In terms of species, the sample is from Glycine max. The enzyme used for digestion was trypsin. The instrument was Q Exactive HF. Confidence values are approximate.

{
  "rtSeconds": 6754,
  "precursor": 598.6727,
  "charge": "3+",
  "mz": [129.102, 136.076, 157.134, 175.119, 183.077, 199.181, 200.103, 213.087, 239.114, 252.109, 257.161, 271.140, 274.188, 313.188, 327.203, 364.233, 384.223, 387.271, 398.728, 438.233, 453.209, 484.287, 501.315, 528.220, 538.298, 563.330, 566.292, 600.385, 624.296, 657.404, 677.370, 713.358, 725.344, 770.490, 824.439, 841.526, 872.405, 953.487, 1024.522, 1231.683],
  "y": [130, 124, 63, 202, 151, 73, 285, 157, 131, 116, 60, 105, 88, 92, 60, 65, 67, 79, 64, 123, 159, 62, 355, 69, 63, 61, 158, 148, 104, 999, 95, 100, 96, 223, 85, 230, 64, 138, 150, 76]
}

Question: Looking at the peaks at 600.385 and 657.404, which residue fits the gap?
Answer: Peak-to-peak difference 57.019; matches glycine (G), residue mass 57.021.

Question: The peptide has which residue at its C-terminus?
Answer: The residue is arginine (R).

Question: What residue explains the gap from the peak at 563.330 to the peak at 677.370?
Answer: The gap is 114.040, which matches asparagine (N), residue mass 114.043.

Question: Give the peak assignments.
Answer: y(1) +R 175.119 | y(2) +V 274.188 | y(3) +L 387.271 | y(4) +N 501.315 | y(5) +V 600.385 | y(6) +G 657.404 | y(7) +L 770.490 | y(8) +A 841.526 | y(11) +NFE 1231.683 | b(2) +AQ 200.103 | b(3) +L 313.188 | b(5) +IH 563.330 | b(6) +N 677.370 | b(7) +F 824.439 | b(8) +E 953.487 | b(9) +A 1024.522 | y(2)-17 257.161 | y(4)-17 484.287 | b(2)-17 183.077 | internal HN 252.109 | internal GVN 271.140 | internal VNL 327.203 | internal LIH 364.233 | internal LGVN 384.223 | internal HNFE 528.220

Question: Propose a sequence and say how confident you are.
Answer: AQLIHNFEALGVNLVR
Probability correct: 0.99

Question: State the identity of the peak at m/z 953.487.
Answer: m/z 953.487 is due to b(8), that is, the first 8 residues (AQLIHNFE), charge 1+.

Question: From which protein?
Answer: NmrA-like domain-containing protein (LOC100813308, I1K7Q8), residues 46 to 61; it is shared, with other genes numbering 1.

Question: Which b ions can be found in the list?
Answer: b2, b3, b5, b6, b7, b8 and b9.